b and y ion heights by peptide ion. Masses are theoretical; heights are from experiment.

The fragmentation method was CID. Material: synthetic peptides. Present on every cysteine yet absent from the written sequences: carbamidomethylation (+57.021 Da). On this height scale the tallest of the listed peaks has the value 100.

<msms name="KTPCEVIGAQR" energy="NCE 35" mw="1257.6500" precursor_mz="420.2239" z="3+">
<MZ>152.092 164.105 175.119 187.611 216.122 230.150 244.120 272.664 303.178 308.642 322.198 327.203 358.176 374.215 386.719 414.718 431.236 443.229 466.735 478.747 487.233 515.261 544.320 565.785 616.276 643.389 715.344 772.431 828.428 885.450 956.487</MZ>
<relInt>1 1 1 1 8 2 1 23 5 3 3 1 40 12 2 9 100 12 1 3 1 5 35 2 9 1 40 1 4 1 1</relInt>
<label>"y2^2" "b3^2" "y1" "y3^2" "y4^2" "b2" "b4^2" "y5^2" "y2" "b5^2" "y6^2" "b3" "b6^2" "y3" "y7^2" "b7^2" "y4" "b8^2" "y8^2" "b9^2" "b4" "y9^2" "y5" "y10^2" "b5" "y6" "b6" "y7" "b7" "b8" "b9"</label>
</msms>

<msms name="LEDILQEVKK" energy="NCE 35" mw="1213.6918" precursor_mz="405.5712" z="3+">
<MZ>138.108 147.113 187.642 243.134 252.163 275.208 316.192 358.161 372.734 374.276 429.276 471.245 486.790 503.319 534.800 551.311 584.329 631.377 712.388 744.461 841.430 857.545 940.499 972.572</MZ>
<relInt>1 1 1 12 1 1 1 2 4 2 4 3 100 3 1 48 2 2 1 2 1 1 1 1</relInt>
<label>"y2^2" "y1" "y3^2" "b2" "y4^2" "y2" "y5^2" "b3" "y6^2" "y3" "y7^2" "b4" "y8^2" "y4" "b9^2" "y9^2" "b5" "y5" "b6" "y6" "b7" "y7" "b8" "y8"</label>
</msms>

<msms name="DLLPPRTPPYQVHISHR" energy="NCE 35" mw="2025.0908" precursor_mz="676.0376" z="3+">
<MZ>229.118 312.178 325.180 342.202 374.714 397.232 399.210 439.255 494.285 512.294 520.275 536.308 617.328 639.846 649.353 667.852 689.380 692.409 745.902 748.421 793.457 794.429 814.451 842.955 857.967 876.480 890.509 899.497 926.497 987.562 1039.543 1136.596 1150.625 1233.649 1278.684 1334.696 1377.753</MZ>
<relInt>7 2 5 3 2 1 9 3 2 11 1 1 10 10 15 13 3 1 2 6 3 11 7 100 3 4 3 13 4 1 1 1 2 1 1 1 3</relInt>
<label>"b2" "y2" "y5^2" "b3" "y6^2" "b7^2" "y3" "b4" "b9^2" "y4" "y8^2" "b5" "y10^2" "b11^2" "y5" "y11^2" "b12^2" "b6" "y12^2" "y6" "b7" "y13^2" "b14^2" "y14^2" "b15^2" "y7" "b8" "y15^2" "b16^2" "b9" "y8" "y9" "b10" "y10" "b11" "y11" "b12"</label>
</msms>

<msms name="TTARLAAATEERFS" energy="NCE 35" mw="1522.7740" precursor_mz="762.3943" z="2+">
<MZ>253.118 343.203 378.722 409.219 420.198 429.246 430.241 491.235 538.262 543.325 558.288 614.362 625.828 636.339 661.347 667.305 685.399 709.873 711.870 756.436 768.352 839.389 857.484 910.427 981.464 986.527 1094.548 1115.569 1250.649 1321.686</MZ>
<relInt>2 1 1 25 1 3 13 4 86 7 5 20 5 72 13 9 16 51 7 4 6 24 12 26 32 100 34 41 1 1</relInt>
<label>"y2" "b7^2" "b8^2" "y3" "y7^2" "b9^2" "b4" "y9^2" "y4" "b5" "b11^2" "b6" "y11^2" "b12^2" "y12^2" "y5" "b7" "b13^2" "y13^2" "b8" "y6" "y7" "b9" "y8" "y9" "b10" "y10" "b11" "y11" "y12"</label>
</msms>

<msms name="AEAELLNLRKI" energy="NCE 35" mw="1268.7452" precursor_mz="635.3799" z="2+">
<MZ>201.087 260.197 272.124 322.216 378.758 401.167 416.298 435.300 499.821 505.785 514.251 529.382 535.340 569.833 599.861 627.335 643.425 741.378 756.509 854.462 869.593 998.636 1010.563 1069.673 1138.658 1198.715</MZ>
<relInt>15 6 11 1 4 11 16 13 12 2 11 18 100 3 12 7 51 3 70 4 43 10 20 14 1 1</relInt>
<label>"b2" "y2" "b3" "y5^2" "y6^2" "b4" "y3" "y7^2" "y8^2" "b9^2" "b5" "y4" "y9^2" "b10^2" "y10^2" "b6" "y5" "b7" "y6" "b8" "y7" "y8" "b9" "y9" "b10" "y10"</label>
</msms>

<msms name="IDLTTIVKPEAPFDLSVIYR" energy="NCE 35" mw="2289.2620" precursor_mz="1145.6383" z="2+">
<MZ>338.182 342.202 443.250 451.266 544.298 550.335 591.342 637.367 655.343 657.382 703.869 713.403 750.451 756.450 767.917 817.451 827.459 865.478 873.993 884.545 920.509 924.517 975.041 977.051 981.598 1012.546 1031.583 1058.582 1109.599 1110.641 1180.636 1181.678 1278.730 1309.679 1406.731 1425.799 1534.826 1540.826 1633.895 1653.910 1740.942 1746.979 1840.010 1848.027 1949.074 1953.094</MZ>
<relInt>1 1 1 1 2 1 1 2 1 4 1 1 19 3 6 3 1 1 1 2 1 3 3 1 2 1 28 1 11 10 10 7 1 3 100 1 21 6 12 1 1 1 1 1 1 1</relInt>
<label>"y2" "b3" "b4" "y3" "b5" "y4" "b11^2" "y5" "y11^2" "b6" "y12^2" "b13^2" "y6" "b7" "y13^2" "y14^2" "b15^2" "y7" "y15^2" "b8" "b17^2" "y16^2" "y17^2" "b18^2" "b9" "y8" "y18^2" "b19^2" "y9" "b10" "y10" "b11" "b12" "y11" "y12" "b13" "y13" "b14" "y14" "b15" "b16" "y15" "b17" "y16" "y17" "b18"</label>
</msms>

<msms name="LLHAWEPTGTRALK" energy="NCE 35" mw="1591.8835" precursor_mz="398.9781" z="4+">
<MZ>147.113 163.117 166.121 215.806 218.139 227.175 244.171 249.489 260.197 281.840 294.695 311.179 323.206 324.854 331.234 364.234 373.730 375.700 386.880 410.559 421.560 422.256 424.227 435.271 445.239 456.246 474.751 482.933 486.777 493.940 503.261 553.785 579.817 588.383 615.336 621.351 645.404 667.354 740.407 746.452 750.393 843.505</MZ>
<relInt>1 1 1 1 1 1 1 1 1 35 1 10 3 1 1 3 6 24 2 1 1 100 2 1 1 5 1 3 4 17 1 1 1 1 1 6 1 1 1 1 7 1</relInt>
<label>"y1" "y4^3" "y3^2" "y6^3" "b4^2" "b2" "y4^2" "y7^3" "y2" "y8^3" "y5^2" "b5^2" "y6^2" "y9^3" "y3" "b3" "y7^2" "b6^2" "y10^3" "y11^3" "b11^3" "y8^2" "b7^2" "b4" "b12^3" "y12^3" "b8^2" "b13^3" "y9^2" "y13^3" "b9^2" "b10^2" "y10^2" "y5" "y11^2" "b5" "y6" "b12^2" "y13^2" "y7" "b6" "y8"</label>
</msms>

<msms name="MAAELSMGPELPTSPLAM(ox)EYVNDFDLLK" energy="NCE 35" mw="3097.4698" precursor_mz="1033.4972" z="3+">
<MZ>373.281 403.165 482.261 488.308 516.249 603.281 628.314 635.376 701.832 734.321 737.350 750.403 791.343 864.446 885.935 888.395 963.515 1017.438 1041.527 1106.048 1126.578 1130.522 1183.085 1227.575 1255.620 1328.622 1348.664 1402.656 1413.185 1415.655 1448.703 1473.693 1512.707 1586.777 1683.830 1696.828</MZ>
<relInt>8 6 4 14 12 18 5 14 13 21 6 16 14 82 18 6 55 29 6 9 38 100 70 7 21 11 11 8 3 12 1 12 2 2 4 6</relInt>
<label>"y3" "b4" "y8^2" "y4" "b5" "b6" "y10^2" "y5" "y11^2" "b7" "y12^2" "y6" "b8" "y7" "y15^2" "b9" "y8" "b10" "y18^2" "y19^2" "y9" "b11" "y21^2" "b12" "y10" "b13" "y24^2" "y11" "y25^2" "b14" "y26^2" "y12" "b15" "y13" "y14" "b17"</label>
</msms>

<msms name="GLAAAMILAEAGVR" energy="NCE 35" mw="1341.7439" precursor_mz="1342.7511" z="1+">
<MZ>402.246 515.265 531.289 602.326 628.349 715.410 741.433 812.470 828.494 941.512 959.534 1012.550 1030.571 1069.571 1101.609 1168.639 1172.646 1285.730</MZ>
<relInt>95 48 13 28 93 44 48 26 100 48 30 18 36 18 38 24 48 8</relInt>
<label>"y4" "b6" "y5" "y6" "b7" "y7" "b8" "b9" "y8" "b10" "y9" "b11" "y10" "b12" "y11" "b13" "y12" "y13"</label>
</msms>

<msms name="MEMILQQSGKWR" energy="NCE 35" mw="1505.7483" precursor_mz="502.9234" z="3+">
<MZ>175.119 181.103 245.150 261.090 273.661 317.177 361.198 381.206 392.131 445.236 489.293 501.778 505.215 546.315 558.320 573.786 618.299 623.840 633.347 688.361 746.358 761.405 874.416 889.464 961.448 1002.548 1146.565</MZ>
<relInt>1 1 1 18 1 1 1 1 6 4 1 1 1 1 20 1 1 100 2 38 1 4 1 1 1 1 1</relInt>
<label>"y1" "y2^2" "y3^2" "b2" "y4^2" "y5^2" "y2" "y6^2" "b3" "y7^2" "y3" "y8^2" "b4" "y4" "y9^2" "b10^2" "b5" "y10^2" "y5" "y11^2" "b6" "y6" "b7" "y7" "b8" "y8" "b10"</label>
</msms>

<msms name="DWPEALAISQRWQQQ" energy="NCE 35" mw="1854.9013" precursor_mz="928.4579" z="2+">
<MZ>275.135 302.114 399.166 403.194 528.209 537.278 572.797 589.273 599.246 629.339 634.325 712.330 727.365 729.378 745.374 777.905 783.367 791.394 855.423 870.944 873.433 896.451 960.465 983.483 1073.549 1111.542 1144.586 1257.670 1267.643 1328.707 1453.722 1457.750 1554.802 1581.781 1709.839</MZ>
<relInt>4 1 2 7 2 1 1 12 10 2 1 19 4 4 27 95 29 12 100 39 24 86 86 18 29 9 28 9 38 9 35 2 1 45 6</relInt>
<label>"y2" "b2" "b3" "y3" "b4" "y8^2" "y9^2" "y4" "b5" "y10^2" "b11^2" "b6" "b12^2" "y12^2" "y5" "y13^2" "b7" "b13^2" "b14^2" "y14^2" "y6" "b8" "y7" "b9" "y8" "b10" "y9" "y10" "b11" "y11" "b12" "y12" "y13" "b13" "b14"</label>
</msms>

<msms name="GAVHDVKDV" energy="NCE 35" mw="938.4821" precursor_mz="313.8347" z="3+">
<MZ>118.086 129.066 181.108 183.100 228.134 233.113 240.614 288.155 290.148 354.195 356.685 361.208 365.193 406.219 411.709 441.738 460.277 480.220 575.304 579.289 712.362</MZ>
<relInt>1 7 1 1 1 1 1 1 1 1 3 1 1 100 1 2 1 1 1 1 1</relInt>
<label>"y1" "b2" "y3^2" "b4^2" "b3" "y2" "b5^2" "y5^2" "b6^2" "b7^2" "y6^2" "y3" "b4" "y7^2" "b8^2" "y8^2" "y4" "b5" "y5" "b6" "y6"</label>
</msms>

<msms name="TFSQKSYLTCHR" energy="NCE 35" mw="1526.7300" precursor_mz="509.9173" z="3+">
<MZ>175.119 236.608 249.123 287.132 296.658 312.178 336.155 340.174 343.674 421.706 425.205 464.214 468.721 472.209 478.248 528.772 532.769 573.256 592.309 596.798 677.316 679.341 686.340 713.848 842.404 849.404 936.436 955.488 1056.536 1064.531 1216.567</MZ>
<relInt>8 3 55 25 4 13 3 3 21 21 9 25 11 48 16 5 27 100 5 31 12 9 28 51 18 9 11 9 2 2 1</relInt>
<label>"y1" "y3^2" "b2" "y4^2" "b5^2" "y2" "b3" "b6^2" "y5^2" "b7^2" "y6^2" "b4" "y7^2" "y3" "b8^2" "b9^2" "y8^2" "y4" "b5" "y9^2" "b11^2" "b6" "y5" "y11^2" "b7" "y6" "y7" "b8" "b9" "y8" "b10"</label>
</msms>